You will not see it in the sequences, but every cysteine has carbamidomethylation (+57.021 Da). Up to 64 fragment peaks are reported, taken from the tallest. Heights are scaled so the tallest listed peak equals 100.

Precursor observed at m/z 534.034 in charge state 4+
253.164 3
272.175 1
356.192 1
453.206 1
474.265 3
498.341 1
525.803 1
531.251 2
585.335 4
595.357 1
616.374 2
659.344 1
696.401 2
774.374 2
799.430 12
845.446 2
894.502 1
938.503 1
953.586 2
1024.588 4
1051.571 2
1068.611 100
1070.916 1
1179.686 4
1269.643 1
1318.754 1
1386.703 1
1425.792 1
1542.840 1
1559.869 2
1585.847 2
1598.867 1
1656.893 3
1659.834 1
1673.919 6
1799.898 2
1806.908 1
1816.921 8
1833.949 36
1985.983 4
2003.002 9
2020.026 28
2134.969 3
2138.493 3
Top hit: LWCNSHRPELVRPALER [very likely, 90%]
Chemical formula: C93H149N31O25S; Intensity explained: 40%; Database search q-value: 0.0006; From protein: Aldo-keto reductase family 1 member C1 (AKR1C1, Q04828); Residues: 85-101; Observed mass: 2132.107 Da; Stretches of unproven order: S5-R7, P8-E9, L10-R12, P13-R17
Fragment annotation:
272.18: a2
585.34: y5
595.36: int PELVR
953.59: y8
1179.69: y10
1318.75: y11-17
1542.84: y13-17
1559.87: y13
1656.89: y14-17
1673.92: y14
1816.92: y15-17
1833.95: y15
2003.00: y16-17
2020.03: y16

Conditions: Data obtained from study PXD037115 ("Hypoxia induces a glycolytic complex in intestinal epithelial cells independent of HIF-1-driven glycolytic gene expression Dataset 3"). The sample was obtained from Homo sapiens. Conditions of this sample: strain: Caco-2; material: cells. The proteins were cleaved with trypsin. Analysis was carried out on Q Exactive. Fragment m/z values are singly charged equivalents where a charge could be assigned, and as recorded otherwise.